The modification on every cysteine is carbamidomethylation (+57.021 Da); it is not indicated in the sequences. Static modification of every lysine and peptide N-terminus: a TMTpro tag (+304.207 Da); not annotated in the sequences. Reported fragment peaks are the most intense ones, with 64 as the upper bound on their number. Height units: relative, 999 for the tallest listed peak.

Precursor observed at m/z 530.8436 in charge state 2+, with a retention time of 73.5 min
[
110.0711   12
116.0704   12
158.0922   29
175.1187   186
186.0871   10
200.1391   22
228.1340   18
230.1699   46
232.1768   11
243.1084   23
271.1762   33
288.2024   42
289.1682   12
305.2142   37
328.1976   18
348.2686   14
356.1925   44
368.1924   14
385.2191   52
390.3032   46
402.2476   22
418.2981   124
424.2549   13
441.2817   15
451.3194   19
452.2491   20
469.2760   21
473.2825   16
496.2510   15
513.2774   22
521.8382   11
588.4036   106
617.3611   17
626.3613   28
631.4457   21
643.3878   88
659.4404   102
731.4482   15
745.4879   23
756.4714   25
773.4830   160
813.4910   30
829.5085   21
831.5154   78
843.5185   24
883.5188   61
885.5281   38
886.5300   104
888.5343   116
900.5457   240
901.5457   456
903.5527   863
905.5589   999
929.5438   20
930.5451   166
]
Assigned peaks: {"158.0922": "y1-NH3", "175.1187": "y1", "243.1084": "internal GAN", "271.1762": "y2-NH3", "288.2024": "y2", "305.2142": "tag ion", "356.1925": "internal LGAN", "385.2191": "y3-NH3", "390.3032": "a1", "402.2476": "y3", "418.2981": "b1", "473.2825": "y4", "513.2774": "y5-NH3", "521.8382": "p-H2O++", "588.4036": "b3", "626.3613": "y6-NH3", "631.4457": "a4", "643.3878": "y6", "659.4404": "b4", "745.4879": "a5", "773.4830": "b5"}
Assignment: LLGANIR [likely, 80%]; alternatively ILGANIR [unlikely, 15%]
These differ only by I and L, which have the same mass.
Measured neutral mass: 1059.673 Da

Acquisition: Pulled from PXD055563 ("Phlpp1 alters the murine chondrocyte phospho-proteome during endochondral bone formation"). Origin (species): Mus musculus. Conditions of this sample: material: chondrocytes; extract: total protein (unenriched); fraction: 04. The peptides result from digestion with trypsin. Instrument of acquisition: Orbitrap Fusion Lumos.